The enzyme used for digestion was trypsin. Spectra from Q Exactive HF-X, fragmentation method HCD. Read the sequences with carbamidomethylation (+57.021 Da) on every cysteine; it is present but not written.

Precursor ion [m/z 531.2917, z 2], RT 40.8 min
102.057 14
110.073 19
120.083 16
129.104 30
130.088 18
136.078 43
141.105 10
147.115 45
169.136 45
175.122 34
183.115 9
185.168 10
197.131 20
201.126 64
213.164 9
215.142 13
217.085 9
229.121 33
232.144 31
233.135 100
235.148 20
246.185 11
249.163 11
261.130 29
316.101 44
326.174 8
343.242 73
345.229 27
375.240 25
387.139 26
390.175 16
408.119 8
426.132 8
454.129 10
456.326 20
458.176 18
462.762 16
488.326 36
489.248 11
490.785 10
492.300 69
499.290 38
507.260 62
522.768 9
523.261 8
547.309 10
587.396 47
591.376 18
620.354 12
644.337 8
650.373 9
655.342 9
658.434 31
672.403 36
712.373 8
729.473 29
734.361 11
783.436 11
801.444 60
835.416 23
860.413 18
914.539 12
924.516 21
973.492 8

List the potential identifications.
M[Oxidation]LESELPVK (confidence 99%)

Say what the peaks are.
[(233.135, "a2"), (343.242, "y3"), (801.444, "y7"), (147.115, "y1"), (499.290, "precursor-CH4SO++"), (672.403, "y6"), (129.104, "y1-H2O"), (261.130, "b2"), (456.326, "y4"), (197.131, "b2-CH4SO"), (130.088, "y1-NH3"), (390.175, "b3"), (102.057, "imm E"), (914.539, "y8"), (783.436, "y7-H2O"), (246.185, "y2"), (655.342, "b6-CH4SO"), (326.174, "b3-CH4SO")]